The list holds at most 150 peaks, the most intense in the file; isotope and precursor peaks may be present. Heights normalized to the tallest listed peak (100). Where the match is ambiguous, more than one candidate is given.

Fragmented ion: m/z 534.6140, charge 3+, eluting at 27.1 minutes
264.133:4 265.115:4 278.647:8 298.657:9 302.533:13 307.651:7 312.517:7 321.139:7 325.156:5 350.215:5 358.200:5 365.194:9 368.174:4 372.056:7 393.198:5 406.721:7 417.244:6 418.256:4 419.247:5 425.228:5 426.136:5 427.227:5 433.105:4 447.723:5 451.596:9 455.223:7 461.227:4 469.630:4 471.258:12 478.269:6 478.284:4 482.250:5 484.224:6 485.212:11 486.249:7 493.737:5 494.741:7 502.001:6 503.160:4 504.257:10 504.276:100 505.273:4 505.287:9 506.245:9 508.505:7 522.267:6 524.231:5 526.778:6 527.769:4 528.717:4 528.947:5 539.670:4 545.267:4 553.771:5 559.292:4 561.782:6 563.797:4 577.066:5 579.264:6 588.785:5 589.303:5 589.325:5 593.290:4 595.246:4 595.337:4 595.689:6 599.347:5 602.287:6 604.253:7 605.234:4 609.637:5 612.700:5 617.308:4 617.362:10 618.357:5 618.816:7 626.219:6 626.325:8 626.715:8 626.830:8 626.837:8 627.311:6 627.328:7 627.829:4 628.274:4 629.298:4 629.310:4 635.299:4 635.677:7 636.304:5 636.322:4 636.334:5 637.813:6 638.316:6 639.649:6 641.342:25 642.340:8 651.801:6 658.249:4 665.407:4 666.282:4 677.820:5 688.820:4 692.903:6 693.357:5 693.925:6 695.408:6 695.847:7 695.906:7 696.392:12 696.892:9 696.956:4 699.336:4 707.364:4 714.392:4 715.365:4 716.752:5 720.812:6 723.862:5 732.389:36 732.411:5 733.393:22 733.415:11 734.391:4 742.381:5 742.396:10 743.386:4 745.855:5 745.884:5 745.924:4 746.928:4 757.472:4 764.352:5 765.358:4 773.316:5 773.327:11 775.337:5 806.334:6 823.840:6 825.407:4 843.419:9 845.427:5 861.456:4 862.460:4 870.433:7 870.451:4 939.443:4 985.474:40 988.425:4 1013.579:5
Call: LVHQYTQDISGNVK
Confidence: almost certain, 99%
Modified residues: none | Molecular formula: C70H112N20O23 | Explained intensity: 31% | Backbone bonds with an ion: 8 of 13 | Source protein: HTH cro/C1-type domain-containing protein (NEF87_000566, A0ABY6HP25) | Residues: 199-212 | Species: Candidatus Lokiarchaeum
Fragment matches: y5 = 504.276; b8 = 985.474; y7 = 732.389; b5 = 641.342; y7 isotope = 733.393; b6 = 742.396; y6 = 617.362; internal-VHQ = 365.194; y8-17 = 843.419; b5 isotope = 642.340; b7 = 870.433; y4 = 417.244; b4 = 478.269; prec-17^3+ = 528.947; b3 = 350.215; y10-18^2+ = 553.771; y6-18 = 599.347; a6 = 714.392; y7-17 = 715.365; b10^2+ = 593.290; y7 2nd isotope = 734.391

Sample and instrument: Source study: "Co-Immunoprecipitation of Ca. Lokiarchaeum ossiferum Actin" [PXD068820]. The sample was obtained from Candidatus Lokiarchaeum ossiferum. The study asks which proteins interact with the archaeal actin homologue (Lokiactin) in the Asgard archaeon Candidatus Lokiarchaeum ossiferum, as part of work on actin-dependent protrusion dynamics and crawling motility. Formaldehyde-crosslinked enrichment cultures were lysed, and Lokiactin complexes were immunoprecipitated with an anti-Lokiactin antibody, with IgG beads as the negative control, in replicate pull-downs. Sample details: material: formaldehyde-crosslinked cell lysate; treatment: IgG beads (control); extract: immunoprecipitation, on-bead digest. Cleaved with trypsin. Source instrument: timsTOF HT.